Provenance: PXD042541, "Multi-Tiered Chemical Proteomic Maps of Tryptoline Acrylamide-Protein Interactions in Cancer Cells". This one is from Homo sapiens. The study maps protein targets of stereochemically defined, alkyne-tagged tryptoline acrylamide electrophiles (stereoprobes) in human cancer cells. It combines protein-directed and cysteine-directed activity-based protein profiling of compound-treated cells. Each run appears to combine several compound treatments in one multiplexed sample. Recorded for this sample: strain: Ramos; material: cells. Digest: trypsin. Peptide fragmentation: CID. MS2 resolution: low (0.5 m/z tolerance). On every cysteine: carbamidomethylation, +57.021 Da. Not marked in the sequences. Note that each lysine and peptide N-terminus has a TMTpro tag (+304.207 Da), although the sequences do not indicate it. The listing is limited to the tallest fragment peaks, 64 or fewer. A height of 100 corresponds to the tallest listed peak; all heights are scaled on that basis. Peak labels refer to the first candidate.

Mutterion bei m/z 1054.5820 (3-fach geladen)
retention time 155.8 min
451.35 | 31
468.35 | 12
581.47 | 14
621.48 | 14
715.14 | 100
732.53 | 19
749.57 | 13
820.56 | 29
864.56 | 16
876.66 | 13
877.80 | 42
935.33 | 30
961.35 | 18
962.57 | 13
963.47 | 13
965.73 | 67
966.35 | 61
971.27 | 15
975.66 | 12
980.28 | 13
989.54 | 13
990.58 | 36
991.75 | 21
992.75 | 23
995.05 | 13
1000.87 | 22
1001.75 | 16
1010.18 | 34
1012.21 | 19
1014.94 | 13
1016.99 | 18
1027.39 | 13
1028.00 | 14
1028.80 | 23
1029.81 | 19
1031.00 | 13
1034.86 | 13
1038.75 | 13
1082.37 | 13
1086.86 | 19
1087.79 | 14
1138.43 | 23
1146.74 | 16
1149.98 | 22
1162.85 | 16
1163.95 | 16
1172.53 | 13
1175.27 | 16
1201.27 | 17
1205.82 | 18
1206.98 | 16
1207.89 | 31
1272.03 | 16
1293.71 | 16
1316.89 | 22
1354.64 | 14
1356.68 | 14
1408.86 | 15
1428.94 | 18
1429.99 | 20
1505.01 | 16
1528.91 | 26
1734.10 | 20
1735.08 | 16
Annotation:
| m/z | ion |
|---|---|
| 451.35 | y1 |
| 621.48 | y3 |
| 749.57 | y4 |
| 864.56 | y5 |
| 992.75 | y6 |
| 1162.85 | y8 |
| 1293.71 | y9 |
| 1408.86 | y10 |
| 1734.10 | y13 |
| 1086.86 | y17^2 |
| 820.56 | b4 |
| 990.58 | b6 |
| 1428.94 | b10 |
| 715.14 | b10^2 |
| 935.33 | b14^2 |
| 1000.87 | b15^2 |
| 1149.98 | b18^2 |
| 1356.68 | b22^2 |
| 732.53 | y4-NH3 |
| 975.66 | y6-NH3 |
| 877.80 | b13^2 or b5 |
| 991.75 | b6 isotope |
| 1429.99 | b10 isotope |
| 1735.08 | y13 isotope |
Proposed peptide: RFPDGIPLLDPIDDMGIQDQGLK (99%)
Modifications: only the fixed ones
Molecular formula: C129[13C]14H231N31[15N]4O42S
Matched intensity: 43%
Neutral mass: 3160.724 Da